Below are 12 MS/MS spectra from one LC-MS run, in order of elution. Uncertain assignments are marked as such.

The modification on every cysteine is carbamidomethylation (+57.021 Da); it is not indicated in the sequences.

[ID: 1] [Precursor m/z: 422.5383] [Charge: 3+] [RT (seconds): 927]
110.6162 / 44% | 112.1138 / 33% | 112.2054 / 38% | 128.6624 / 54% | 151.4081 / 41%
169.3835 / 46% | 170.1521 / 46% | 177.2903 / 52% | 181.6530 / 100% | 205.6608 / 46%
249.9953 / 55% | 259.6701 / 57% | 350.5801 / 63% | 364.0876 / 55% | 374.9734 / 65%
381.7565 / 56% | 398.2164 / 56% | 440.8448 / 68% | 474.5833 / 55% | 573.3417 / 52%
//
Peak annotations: none made
Call: no peptide assigned

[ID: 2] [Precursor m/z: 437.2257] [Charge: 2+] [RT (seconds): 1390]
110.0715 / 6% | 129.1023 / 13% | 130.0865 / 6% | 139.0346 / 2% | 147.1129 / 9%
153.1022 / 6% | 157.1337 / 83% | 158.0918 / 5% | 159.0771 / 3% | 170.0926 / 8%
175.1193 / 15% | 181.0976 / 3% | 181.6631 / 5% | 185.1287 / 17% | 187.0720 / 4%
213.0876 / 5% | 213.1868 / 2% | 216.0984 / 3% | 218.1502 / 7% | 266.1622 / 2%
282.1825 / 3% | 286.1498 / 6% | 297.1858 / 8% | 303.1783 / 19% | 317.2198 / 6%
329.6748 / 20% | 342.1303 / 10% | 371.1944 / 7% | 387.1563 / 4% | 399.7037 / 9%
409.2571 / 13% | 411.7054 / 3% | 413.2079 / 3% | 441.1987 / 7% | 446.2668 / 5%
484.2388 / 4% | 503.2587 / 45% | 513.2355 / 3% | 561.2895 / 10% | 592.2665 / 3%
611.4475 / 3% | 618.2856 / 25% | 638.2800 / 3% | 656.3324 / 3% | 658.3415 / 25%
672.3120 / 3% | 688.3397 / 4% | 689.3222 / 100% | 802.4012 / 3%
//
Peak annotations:
mz,ion
658.3415,y6
329.6748,y6 2+
175.1193,y1
561.2895,y5
446.2668,y4
158.0918,y1-NH3
216.0984,b2
Call: QSPDAVTR
Confidence: 0.65
Runners-up: none of these (0.35)

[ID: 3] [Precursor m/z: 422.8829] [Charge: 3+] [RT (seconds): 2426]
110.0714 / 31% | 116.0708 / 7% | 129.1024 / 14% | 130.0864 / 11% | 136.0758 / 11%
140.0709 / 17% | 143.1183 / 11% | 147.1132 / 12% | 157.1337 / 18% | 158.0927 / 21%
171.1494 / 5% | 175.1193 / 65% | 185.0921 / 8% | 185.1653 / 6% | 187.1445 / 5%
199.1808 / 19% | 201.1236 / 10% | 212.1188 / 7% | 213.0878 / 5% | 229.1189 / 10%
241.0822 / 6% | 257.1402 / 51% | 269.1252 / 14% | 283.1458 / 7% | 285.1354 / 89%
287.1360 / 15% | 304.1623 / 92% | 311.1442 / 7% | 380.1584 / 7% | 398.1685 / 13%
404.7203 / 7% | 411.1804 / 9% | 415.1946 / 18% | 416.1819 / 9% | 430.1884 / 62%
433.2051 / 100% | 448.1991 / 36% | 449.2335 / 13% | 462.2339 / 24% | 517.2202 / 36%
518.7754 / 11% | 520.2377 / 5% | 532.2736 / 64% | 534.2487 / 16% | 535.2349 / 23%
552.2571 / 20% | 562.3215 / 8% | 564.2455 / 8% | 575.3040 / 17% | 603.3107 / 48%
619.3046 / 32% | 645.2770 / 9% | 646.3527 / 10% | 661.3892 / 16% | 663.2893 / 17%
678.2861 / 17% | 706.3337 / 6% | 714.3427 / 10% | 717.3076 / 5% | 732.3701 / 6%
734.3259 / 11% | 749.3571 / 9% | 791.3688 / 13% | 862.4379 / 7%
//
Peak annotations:
mz,ion
462.2339,y7 2+
552.2571,b9-NH3 2+
129.1024,y1-H2O
147.1132,y1
136.0758,immonium Y
518.7754,y8 2+
130.0864,y1-NH3
404.7203,y6 2+
213.0878,b2-H2O
Call: ETLDRYENVK
Confidence: 0.90
Runners-up: n/a
Formula: C54H87N15O20 | Calculated monoisotopic mass: 1265.6252 Da
Likely also present: HFYSQAVEER [z=3] - y1 175.1193, b2 285.1354, y2 304.1623, y3 433.2051, b3 448.1991, y4 532.2736, y5 603.3107, b5 663.2893, b6 734.3259

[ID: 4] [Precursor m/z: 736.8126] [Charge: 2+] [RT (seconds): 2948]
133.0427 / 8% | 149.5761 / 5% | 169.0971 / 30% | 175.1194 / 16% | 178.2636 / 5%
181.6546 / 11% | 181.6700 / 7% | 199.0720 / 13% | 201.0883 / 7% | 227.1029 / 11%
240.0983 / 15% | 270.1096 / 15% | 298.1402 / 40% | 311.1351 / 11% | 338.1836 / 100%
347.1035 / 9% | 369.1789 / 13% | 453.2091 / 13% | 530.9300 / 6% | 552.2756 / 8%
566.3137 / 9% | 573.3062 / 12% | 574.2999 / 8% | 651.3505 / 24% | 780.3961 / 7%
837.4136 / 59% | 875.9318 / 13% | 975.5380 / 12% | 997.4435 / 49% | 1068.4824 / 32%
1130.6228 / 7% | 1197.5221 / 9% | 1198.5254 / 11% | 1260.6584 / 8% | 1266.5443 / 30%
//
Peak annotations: none made
Call: no peptide assigned

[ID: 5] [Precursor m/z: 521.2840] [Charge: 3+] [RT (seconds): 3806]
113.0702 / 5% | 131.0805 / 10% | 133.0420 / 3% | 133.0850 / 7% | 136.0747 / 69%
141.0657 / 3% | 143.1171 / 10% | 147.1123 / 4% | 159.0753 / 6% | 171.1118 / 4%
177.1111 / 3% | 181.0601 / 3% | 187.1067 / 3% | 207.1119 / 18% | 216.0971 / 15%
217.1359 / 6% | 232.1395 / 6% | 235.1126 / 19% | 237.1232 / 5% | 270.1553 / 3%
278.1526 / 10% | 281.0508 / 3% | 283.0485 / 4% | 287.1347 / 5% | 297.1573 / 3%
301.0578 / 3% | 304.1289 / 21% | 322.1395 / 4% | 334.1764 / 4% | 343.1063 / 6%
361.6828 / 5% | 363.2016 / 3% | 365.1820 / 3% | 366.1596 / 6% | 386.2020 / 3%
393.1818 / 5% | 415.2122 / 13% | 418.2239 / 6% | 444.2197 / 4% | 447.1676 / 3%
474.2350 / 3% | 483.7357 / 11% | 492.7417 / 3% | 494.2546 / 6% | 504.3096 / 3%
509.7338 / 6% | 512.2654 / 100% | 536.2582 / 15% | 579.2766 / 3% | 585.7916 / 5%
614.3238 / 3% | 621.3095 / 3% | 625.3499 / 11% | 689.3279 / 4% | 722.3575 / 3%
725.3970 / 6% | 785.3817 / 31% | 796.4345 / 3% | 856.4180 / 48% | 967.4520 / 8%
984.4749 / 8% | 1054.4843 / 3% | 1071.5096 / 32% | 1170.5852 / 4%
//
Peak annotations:
mz,ion
418.2239,b7 2+
232.1395,y2
361.6828,b6 2+
444.2197,y4
297.1573,b5 2+
614.3238,y6
722.3575,b6
Call: GRLHEELLAVPDGR
Confidence: 0.35
Runners-up: none of these (0.65)
Likely also present: GTYAVSQACIPHMK [z=3] - y1 147.1123, b2 159.0753, y2 278.1526, b3 322.1395, y3 415.2122, y4 512.2654, b6 579.2766, y5 625.3499, y6 785.3817, y7 856.4180, y8 984.4749, y9 1071.5096

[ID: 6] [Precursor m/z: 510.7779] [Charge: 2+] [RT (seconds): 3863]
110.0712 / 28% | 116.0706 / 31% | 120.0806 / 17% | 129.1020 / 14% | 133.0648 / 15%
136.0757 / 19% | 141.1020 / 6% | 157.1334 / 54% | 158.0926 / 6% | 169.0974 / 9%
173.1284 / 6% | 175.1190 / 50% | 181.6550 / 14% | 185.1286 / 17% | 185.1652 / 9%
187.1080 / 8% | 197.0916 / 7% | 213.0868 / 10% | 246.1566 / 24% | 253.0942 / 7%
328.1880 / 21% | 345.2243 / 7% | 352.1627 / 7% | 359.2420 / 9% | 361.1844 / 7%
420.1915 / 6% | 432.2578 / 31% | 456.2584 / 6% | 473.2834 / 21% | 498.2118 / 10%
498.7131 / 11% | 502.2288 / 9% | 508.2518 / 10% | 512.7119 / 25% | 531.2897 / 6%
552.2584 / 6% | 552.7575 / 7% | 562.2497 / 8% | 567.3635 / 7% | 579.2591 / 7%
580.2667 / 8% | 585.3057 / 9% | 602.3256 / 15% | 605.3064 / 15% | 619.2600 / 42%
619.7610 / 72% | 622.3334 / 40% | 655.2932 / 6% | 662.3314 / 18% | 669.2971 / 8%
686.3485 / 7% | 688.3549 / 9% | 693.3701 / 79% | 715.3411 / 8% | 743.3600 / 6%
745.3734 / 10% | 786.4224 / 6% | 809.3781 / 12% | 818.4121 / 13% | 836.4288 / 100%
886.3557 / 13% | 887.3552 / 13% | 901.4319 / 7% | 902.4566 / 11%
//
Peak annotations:
mz,ion
836.4288,y8
157.1334,a2
175.1190,y1
246.1566,y2
185.1286,b2
120.0806,immonium F
818.4121,y8-H2O
158.0926,y1-NH3
Call: AILGDFASAR
Confidence: 0.50
Runners-up: none of these (0.50)

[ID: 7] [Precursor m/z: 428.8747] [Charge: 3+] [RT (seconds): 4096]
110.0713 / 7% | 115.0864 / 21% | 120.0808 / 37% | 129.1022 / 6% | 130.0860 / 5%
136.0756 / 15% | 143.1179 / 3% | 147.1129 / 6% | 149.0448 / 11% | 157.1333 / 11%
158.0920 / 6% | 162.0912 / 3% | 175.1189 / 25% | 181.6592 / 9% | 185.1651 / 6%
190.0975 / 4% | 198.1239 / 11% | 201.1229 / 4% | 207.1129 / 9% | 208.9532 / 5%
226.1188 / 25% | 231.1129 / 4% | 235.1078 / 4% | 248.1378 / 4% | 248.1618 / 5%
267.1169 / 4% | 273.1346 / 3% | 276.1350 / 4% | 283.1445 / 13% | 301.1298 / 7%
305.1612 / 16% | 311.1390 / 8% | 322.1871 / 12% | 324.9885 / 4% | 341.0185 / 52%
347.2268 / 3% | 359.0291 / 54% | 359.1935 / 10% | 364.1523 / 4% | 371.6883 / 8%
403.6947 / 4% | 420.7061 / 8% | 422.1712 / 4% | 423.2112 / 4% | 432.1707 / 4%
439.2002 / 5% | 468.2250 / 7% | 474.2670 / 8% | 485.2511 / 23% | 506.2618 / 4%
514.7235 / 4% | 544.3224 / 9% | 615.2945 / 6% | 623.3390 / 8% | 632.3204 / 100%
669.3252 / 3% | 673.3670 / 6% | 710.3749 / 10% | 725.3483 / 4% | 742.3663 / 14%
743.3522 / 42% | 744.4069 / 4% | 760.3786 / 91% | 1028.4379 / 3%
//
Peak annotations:
mz,ion
120.0808,immonium F
136.0756,immonium Y
157.1333,a2
359.1935,y3
110.0713,immonium H
147.1129,y1
129.1022,y1-H2O
130.0860,y1-NH3
403.6947,y6 2+
506.2618,y4
669.3252,y5
Call: ALMYHYFPDK
Confidence: 0.85
Runners-up: none of these (0.15)
Formula: C62H85N13O15S | Calculated monoisotopic mass: 1283.6009 Da

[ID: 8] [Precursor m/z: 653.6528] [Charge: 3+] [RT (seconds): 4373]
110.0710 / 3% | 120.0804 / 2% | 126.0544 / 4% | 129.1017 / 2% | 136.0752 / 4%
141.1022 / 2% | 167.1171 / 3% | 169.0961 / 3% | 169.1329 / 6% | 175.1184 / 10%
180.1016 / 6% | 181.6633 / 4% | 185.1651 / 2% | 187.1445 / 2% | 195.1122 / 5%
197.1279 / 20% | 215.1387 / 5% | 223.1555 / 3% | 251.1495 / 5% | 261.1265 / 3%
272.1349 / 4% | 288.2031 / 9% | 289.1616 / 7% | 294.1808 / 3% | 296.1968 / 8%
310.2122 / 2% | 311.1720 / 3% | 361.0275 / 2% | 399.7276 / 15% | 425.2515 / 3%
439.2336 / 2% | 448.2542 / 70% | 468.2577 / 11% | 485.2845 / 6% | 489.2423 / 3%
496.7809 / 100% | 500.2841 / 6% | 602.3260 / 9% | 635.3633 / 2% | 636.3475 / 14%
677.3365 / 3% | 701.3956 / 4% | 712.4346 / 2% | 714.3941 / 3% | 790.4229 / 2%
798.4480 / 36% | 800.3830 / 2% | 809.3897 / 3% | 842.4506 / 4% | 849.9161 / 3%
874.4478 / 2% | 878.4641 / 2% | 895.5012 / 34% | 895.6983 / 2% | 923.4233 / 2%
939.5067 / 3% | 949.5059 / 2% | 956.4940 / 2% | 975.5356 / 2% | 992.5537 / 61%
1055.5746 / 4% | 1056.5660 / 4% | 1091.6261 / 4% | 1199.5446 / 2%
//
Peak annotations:
mz,ion
197.1279,b2-CH4SO
175.1184,y1
288.2031,y2
296.1968,b3-CH4SO
500.2841,y4
849.9161,y14 2+
261.1265,b2
800.3830,y13 2+
923.4233,y15 2+
Call: IM[+15.9949]VQAWDRVDNDPDIR
Confidence: 0.45
Runners-up: none of these (0.55)
Likely also present: LTVPPPVIAENR [z=2] - b2 215.1387, y2 289.1616, y4 489.2423, y5 602.3260, y6 701.3956, y7 798.4480, y8 895.5012, y9 992.5537, y10 1091.6261

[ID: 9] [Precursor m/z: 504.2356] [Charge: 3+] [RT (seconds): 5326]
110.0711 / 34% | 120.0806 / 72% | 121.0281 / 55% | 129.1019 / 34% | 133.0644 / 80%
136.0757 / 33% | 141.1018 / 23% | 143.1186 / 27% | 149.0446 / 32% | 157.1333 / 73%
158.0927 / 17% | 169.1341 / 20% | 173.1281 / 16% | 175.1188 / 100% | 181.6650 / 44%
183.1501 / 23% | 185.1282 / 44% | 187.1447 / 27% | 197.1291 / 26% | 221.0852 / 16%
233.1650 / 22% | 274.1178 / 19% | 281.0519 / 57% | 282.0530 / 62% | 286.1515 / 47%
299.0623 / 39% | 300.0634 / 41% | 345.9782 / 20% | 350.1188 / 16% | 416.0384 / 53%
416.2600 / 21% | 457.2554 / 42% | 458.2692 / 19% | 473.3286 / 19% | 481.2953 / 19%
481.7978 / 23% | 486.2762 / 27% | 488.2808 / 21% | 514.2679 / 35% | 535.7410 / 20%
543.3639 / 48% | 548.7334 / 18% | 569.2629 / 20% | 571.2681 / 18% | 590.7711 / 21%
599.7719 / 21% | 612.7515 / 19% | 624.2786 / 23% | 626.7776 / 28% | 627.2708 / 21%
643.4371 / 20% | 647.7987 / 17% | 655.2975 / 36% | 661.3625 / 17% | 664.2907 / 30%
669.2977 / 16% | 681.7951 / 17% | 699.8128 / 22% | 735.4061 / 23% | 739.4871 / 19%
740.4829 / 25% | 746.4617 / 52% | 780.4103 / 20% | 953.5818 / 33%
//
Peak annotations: none made
Call: no reliable match

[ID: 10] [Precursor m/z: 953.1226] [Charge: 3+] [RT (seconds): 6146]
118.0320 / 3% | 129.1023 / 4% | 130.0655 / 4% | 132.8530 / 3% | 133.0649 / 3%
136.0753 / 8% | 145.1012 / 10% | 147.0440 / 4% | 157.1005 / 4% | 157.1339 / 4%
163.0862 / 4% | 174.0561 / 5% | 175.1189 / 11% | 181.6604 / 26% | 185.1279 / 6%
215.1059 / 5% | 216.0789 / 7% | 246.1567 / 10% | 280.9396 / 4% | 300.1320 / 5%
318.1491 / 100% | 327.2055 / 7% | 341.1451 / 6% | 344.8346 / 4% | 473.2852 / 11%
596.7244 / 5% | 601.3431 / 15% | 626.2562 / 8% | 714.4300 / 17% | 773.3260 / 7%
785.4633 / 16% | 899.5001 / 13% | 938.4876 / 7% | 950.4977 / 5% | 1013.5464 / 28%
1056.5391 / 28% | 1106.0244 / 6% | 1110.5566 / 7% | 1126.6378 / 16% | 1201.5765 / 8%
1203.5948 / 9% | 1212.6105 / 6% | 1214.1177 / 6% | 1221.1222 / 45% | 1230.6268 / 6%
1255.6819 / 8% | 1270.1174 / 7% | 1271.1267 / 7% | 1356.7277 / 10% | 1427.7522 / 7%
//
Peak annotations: none made
Call: no confident match

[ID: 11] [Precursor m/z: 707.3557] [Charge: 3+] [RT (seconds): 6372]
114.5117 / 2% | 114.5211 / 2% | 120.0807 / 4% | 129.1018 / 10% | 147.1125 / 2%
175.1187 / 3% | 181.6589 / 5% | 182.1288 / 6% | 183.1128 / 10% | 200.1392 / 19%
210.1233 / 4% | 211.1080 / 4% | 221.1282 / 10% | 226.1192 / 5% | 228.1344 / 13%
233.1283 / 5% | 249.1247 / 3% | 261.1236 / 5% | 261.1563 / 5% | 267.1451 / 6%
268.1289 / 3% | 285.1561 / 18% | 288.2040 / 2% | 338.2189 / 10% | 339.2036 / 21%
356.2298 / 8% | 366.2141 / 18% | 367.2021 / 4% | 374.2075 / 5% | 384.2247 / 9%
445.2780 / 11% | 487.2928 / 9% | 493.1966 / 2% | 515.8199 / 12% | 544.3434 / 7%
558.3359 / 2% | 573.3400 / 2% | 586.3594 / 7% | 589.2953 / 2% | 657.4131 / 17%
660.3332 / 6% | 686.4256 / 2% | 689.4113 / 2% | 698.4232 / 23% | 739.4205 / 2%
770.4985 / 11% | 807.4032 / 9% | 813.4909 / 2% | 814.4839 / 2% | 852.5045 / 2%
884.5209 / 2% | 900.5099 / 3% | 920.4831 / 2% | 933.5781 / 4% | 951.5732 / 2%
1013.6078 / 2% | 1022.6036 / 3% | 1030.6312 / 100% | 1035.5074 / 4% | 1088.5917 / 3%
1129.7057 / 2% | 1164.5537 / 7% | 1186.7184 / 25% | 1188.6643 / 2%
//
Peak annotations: none made
Call: unassigned
A peptide near this m/z would explain some peaks: QVGVPYILVALNK [z=2] - y1 147.1125, b2 228.1344, y2 261.1563, b3 285.1561, b4 384.2247, y4 445.2780, y5 544.3434, y8 933.5781, y9 1030.6312, y10 1129.7057, y11 1186.7184

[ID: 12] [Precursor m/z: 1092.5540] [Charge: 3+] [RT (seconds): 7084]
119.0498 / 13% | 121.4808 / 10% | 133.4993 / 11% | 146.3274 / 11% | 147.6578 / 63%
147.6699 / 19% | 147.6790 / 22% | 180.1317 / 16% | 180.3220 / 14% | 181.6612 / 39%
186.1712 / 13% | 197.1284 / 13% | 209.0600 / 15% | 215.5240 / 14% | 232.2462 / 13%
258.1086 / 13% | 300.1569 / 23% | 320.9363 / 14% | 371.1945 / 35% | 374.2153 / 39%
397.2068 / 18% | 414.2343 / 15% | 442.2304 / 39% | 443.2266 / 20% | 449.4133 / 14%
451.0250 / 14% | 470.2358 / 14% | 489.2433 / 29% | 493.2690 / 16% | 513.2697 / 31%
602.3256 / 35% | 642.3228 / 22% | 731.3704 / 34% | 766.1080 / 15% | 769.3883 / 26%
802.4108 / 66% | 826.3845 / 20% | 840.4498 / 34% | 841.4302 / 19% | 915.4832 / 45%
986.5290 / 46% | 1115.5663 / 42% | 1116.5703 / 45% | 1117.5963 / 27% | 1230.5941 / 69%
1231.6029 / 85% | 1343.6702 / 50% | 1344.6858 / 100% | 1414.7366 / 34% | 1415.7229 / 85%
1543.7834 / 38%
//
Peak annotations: none made
Call: unknown
A peptide near this m/z would explain some peaks: ADLAAAQQALDEALAEIDQAR [z=2] - b3 300.1569, b4 371.1945, y3 374.2153, b5 442.2304, y4 489.2433, b6 513.2697, y5 602.3256, y6 731.3704, b8 769.3883, y7 802.4108, y8 915.4832, y9 986.5290, y10 1115.5663, y11 1230.5941

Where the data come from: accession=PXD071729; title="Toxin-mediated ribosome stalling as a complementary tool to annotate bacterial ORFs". Biological source: Mycobacterium tuberculosis H37Rv. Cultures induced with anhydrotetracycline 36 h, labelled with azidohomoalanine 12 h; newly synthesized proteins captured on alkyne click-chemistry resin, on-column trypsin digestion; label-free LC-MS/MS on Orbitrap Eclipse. Proteins were cut into peptides with trypsin. The mass spectrometer was Orbitrap Eclipse.